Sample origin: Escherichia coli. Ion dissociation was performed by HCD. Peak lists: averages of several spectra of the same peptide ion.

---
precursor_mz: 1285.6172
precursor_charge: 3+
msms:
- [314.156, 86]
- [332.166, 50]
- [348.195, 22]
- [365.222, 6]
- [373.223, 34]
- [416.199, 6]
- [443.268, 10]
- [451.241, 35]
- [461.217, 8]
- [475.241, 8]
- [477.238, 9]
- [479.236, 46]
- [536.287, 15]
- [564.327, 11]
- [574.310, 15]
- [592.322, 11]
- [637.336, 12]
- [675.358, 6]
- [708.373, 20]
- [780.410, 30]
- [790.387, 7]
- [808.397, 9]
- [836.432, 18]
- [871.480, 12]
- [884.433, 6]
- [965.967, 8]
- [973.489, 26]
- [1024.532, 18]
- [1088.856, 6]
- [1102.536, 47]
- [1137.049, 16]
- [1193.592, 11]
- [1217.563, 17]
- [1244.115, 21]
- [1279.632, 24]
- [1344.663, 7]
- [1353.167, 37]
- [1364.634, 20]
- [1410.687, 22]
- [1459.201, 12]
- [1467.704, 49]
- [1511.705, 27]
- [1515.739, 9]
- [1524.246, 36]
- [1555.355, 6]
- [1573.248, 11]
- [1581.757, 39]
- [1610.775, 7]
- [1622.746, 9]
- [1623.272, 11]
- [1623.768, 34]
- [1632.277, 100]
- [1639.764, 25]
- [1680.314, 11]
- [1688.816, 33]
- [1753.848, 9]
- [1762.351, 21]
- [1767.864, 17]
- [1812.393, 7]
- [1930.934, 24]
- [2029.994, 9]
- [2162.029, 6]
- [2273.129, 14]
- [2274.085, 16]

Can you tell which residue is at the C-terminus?
It is arginine (R).

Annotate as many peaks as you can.
373.223 → y3 +PTR
536.287 → y4 +Y
637.336 → y5 +T
708.373 → y6 +A
836.432 → y7 +Q
973.489 → y8 +H
1102.536 → y9 +E
1217.563 → y10 +D
1364.634 → y11 +F
1511.705 → y12 +F
1639.764 → y13 +Q
1767.864 → y14 +K
884.433 → y14^2+
1930.934 → y15 +Y
965.967 → y15^2+
2029.994 → y16 +V
1137.049 → y18^2+ +NE
1193.592 → y19^2+ +I
1244.115 → y20^2+ +T
1279.632 → y21^2+ +A
1353.167 → y22^2+ +F
1410.687 → y23^2+ +D
1467.704 → y24^2+ +N
1524.246 → y25^2+ +L
1581.757 → y26^2+ +D
1632.277 → y27^2+ +T
1688.816 → y28^2+ +I
1762.351 → y29^2+ +F
332.166 → b3 +MTV
479.236 → b4 +F
592.322 → b5 +I
808.397 → b7 +TD
1622.746 → y13-NH3
1344.663 → y22-NH3^2+
1459.201 → y24-NH3^2+
1515.739 → y25-NH3^2+
1573.248 → y26-NH3^2+
1623.272 → y27-H2O^2+
1623.768 → y27-NH3^2+
1680.314 → y28-NH3^2+
1753.848 → y29-NH3^2+
314.156 → b3-H2O
574.310 → b5-H2O
675.358 → b6-H2O
790.387 → b7-H2O
451.241 → a4
564.327 → a5
780.410 → a7
348.195 → int. TVF
477.238 → int. FITD

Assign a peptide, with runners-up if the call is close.
1. MTVFITDLNDFATINEVYKQFFDEHQATYPTR 99%

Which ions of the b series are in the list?
b3, b4, b5 and b7.